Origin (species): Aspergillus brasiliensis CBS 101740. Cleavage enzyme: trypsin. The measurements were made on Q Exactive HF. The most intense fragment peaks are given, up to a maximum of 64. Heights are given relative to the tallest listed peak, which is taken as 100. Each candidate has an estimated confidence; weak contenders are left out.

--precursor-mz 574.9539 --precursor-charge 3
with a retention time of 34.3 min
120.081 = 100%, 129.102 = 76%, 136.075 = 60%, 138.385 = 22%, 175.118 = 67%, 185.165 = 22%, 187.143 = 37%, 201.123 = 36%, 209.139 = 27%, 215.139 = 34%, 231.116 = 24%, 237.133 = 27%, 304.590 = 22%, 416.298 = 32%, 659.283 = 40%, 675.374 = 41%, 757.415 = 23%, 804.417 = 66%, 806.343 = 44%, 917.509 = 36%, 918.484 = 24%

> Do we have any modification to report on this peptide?
Nope.

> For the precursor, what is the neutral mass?
A neutral mass of 1721.840 Da follows from (m/z − 1.00728) × 3.

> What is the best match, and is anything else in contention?
HVGDSYFLESGDKIR [99%]

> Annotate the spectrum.
ion	m/z
y1 +R	175.118
y3 +KI	416.298
y6 +SGD	675.374
y7 +E	804.417
y8 +L	917.509
b2 +HV	237.133
b7	806.343
a2	209.139
imm. F	120.081
imm. Y	136.075

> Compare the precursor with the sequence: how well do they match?
theoretical_mz=574.9530; error=+1.5 ppm.

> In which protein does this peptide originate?
Fe2OG dioxygenase domain-containing protein (ASPBRDRAFT_175890, A0A1L9ULR8), residues 66 to 80.